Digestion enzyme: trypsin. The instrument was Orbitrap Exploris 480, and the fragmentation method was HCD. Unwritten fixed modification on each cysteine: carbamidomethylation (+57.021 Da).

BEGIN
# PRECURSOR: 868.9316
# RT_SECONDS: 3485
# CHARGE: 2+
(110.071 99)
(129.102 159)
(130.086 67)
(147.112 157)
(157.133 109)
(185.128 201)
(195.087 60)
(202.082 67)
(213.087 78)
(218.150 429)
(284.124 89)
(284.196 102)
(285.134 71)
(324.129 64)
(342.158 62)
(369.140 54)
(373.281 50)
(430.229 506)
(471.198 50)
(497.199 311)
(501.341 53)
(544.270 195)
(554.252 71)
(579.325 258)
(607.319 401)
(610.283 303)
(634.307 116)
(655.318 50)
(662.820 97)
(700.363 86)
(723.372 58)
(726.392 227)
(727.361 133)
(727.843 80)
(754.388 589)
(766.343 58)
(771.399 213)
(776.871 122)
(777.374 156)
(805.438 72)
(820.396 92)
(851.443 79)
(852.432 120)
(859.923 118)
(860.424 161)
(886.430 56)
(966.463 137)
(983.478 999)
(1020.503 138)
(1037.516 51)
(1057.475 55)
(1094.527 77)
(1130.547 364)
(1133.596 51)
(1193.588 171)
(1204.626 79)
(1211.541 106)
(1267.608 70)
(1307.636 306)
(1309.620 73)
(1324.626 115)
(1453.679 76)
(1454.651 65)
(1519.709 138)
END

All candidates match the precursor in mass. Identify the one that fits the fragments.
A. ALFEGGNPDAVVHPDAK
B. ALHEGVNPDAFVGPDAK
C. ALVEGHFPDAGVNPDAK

Result: C, ALVEGHFPDAGVNPDAK. Count the b and y ions that match: 7 for A, 9 for B and 26 for C.

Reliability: 99%
Assignments: y1 = 147.112 | y2 = 218.150 | y4 = 430.229 | y5 = 544.270 | y7 = 700.363 | y8 = 771.399 | y9 = 886.430 | y10 = 983.478 | y11 = 1130.547 | y12 = 1267.608 | y12++ = 634.307 | y13 = 1324.626 | y13++ = 662.820 | y14 = 1453.679 | y15++ = 776.871 | b2 = 185.128 | b3 = 284.196 | b6 = 607.319 | b7 = 754.388 | b8 = 851.443 | b9 = 966.463 | b10 = 1037.516 | b11 = 1094.527 | b12 = 1193.588 | b13 = 1307.636 | b15 = 1519.709 | y1-H2O = 129.102 | y1-NH3 = 130.086 | a2 = 157.133 | a6 = 579.325 | a7 = 726.392 | parent-H2O++ = 859.923 | parent-NH3++ = 860.424 | internal GH = 195.087 | internal PD = 213.087 | internal PDA = 284.124 | internal HF = 285.134 | internal EGH = 324.129 | internal GHF = 342.158 | internal EGHF = 471.198 | internal PDAGVN = 554.252 | H immonium = 110.071 | y15++ M+1 = 777.374